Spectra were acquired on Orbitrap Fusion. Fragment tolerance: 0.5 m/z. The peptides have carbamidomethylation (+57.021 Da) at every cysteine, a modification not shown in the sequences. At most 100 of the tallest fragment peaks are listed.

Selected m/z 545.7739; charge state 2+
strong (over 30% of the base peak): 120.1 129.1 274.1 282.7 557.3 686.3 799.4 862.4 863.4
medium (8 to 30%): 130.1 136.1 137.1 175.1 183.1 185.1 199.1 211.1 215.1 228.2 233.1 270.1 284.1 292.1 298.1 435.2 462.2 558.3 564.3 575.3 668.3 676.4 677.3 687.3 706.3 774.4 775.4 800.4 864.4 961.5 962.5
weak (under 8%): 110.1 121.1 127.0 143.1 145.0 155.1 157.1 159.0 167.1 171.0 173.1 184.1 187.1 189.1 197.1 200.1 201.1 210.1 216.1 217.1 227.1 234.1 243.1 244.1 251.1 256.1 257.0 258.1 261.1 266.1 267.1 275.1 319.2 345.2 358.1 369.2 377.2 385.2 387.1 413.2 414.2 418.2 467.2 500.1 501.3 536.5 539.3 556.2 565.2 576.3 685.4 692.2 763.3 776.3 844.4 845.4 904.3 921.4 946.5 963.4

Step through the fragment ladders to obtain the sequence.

With a charge of 2+, the precursor at m/z 545.7739 amounts to 1089.533 Da as a neutral molecule.

Start at 19.018 (water plus a proton) and follow the y series from the C-terminus:
y? 185.1: +166.1 = an unresolved gap
y? 284.1: +99.0 = V
y? 413.2: +129.1 = E
y? 557.3: +144.1 = tentatively G + S, order unknown
y? 686.3: +129.0 = E
y? 799.4: +113.1 = L/I
y? 946.5: +147.1 = F
MH+ minus the last y ion: 144.0 = tentatively G + S, order unknown

The b-ion series, read from the N-terminus, with a start of 1.007 (one proton):
b2 145.0: +144.0 = tentatively G + S, order unknown
b3 292.1: +147.1 = F

Combined: <144.0>FLE<144.1>EV<166.1>. These steps give only the mass of each gap. Any L could be I.

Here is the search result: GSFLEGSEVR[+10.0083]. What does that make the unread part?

GS accounts for the 144.0 gap (calc. 144.053).
GS accounts for the 144.1 gap (calc. 144.053).
R[+10.0083] accounts for the 166.1 gap (calc. 166.109).
Total: 1089.533 Da calculated, 1089.533 Da from the precursor.

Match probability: 0.99
Fragment ions:
- 120.1: Imm-F
- 686.3: y6+
- 557.3: y5+
- 274.1: b3-H2O+
- 799.4: y7+
- 284.1: y2+
- 687.3: y6+ 13C
- 185.1: y1+
- 800.4: y7+ 13C
- 668.3: y6-H2O+
- 558.3: y5+ 13C
- 292.1: b3+
- 167.1: y1-H2O+
- 946.5: y8+
- 266.1: y2-H2O+
- 413.2: y3+
- 387.1: b4-H2O+
- 377.2: a4+
- 145.0: b2+
- 539.3: y5-H2O+
- 127.0: b2-H2O+